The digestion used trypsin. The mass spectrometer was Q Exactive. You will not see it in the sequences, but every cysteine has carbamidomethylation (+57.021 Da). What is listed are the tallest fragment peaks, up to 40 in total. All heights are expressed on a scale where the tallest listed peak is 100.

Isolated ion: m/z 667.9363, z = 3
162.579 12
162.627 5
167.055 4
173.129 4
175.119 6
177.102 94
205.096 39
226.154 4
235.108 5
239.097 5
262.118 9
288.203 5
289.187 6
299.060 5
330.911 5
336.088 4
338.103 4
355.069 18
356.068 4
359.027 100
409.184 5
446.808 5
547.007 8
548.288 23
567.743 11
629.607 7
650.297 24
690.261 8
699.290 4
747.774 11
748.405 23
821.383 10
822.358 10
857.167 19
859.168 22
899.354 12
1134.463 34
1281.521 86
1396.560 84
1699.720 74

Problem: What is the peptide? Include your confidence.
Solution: GFGFVDFDS(+79.97)EEDCKAAK (0.99)

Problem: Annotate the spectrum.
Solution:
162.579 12 ?
162.627 5 ?
167.055 4 ?
173.129 4 ?
175.119 6 ?
177.102 94 a2
205.096 39 b2
226.154 4 ?
235.108 5 ?
239.097 5 ?
262.118 9 b3
288.203 5 ?
289.187 6 y3
299.060 5 ?
330.911 5 ?
336.088 4 ?
338.103 4 ?
355.069 18 ?
356.068 4 ?
359.027 100 ?
409.184 5 b4
446.808 5 ?
547.007 8 ?
548.288 23 ?
567.743 11 y10-H3PO4++
629.607 7 ?
650.297 24 ?
690.261 8 y11++
699.290 4 ?
747.774 11 y12++
748.405 23 ?
821.383 10 y7
822.358 10 ?
857.167 19 ?
859.168 22 ?
899.354 12 y15++
1134.463 34 y10-H3PO4
1281.521 86 ?
1396.560 84 y12-H3PO4
1699.720 74 y15-H3PO4

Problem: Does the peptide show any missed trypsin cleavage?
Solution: Uncut after K14; total 1.

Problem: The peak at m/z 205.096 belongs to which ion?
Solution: That peak, m/z 205.096, is b2: the first 2 residues (GF), charge 1+.

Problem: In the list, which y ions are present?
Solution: y3, y7, y11, y12 and y15.

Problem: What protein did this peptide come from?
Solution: Nucleolin (ncl, A0A6P6J6P8, Carassius auratus), residues 537 to 553.